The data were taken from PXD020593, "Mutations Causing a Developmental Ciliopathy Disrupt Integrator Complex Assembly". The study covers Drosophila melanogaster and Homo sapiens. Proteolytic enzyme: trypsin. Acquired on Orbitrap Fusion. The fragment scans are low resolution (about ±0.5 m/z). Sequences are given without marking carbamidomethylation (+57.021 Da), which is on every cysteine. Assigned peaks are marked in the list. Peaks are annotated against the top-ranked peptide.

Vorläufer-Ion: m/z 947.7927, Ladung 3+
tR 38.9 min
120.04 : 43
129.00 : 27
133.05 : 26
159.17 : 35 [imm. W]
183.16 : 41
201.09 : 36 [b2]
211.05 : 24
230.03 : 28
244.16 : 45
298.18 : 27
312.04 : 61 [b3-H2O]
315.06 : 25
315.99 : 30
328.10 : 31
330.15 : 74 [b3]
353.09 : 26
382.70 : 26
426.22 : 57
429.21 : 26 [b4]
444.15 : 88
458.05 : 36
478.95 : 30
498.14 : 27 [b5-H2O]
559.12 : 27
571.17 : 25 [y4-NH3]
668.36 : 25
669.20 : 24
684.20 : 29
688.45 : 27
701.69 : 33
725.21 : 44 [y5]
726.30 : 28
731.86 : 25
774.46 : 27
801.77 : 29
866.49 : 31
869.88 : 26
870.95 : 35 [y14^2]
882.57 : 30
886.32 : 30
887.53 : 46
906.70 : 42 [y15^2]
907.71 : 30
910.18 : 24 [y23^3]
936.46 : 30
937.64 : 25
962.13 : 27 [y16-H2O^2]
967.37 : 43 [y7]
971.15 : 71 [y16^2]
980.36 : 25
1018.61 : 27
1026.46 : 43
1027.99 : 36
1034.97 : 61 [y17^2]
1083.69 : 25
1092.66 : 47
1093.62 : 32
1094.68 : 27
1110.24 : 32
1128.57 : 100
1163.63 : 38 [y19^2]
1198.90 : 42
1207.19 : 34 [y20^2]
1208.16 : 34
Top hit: LSEVSAWQEAIENSMAQLEHQWVR, strong, 90%
Modified residues: none; Formula: C124H189N35O40S; Theoretical neutral mass: 2840.3552 Da; Explained intensity: 31%; Protein match: Pre-mRNA-splicing factor SPF27 (BCAS2, Q9VAY6); Protein's organism: Drosophila melanogaster; Order taken from the database: A6-W7, I11-Q17, L18-E19, H20-R24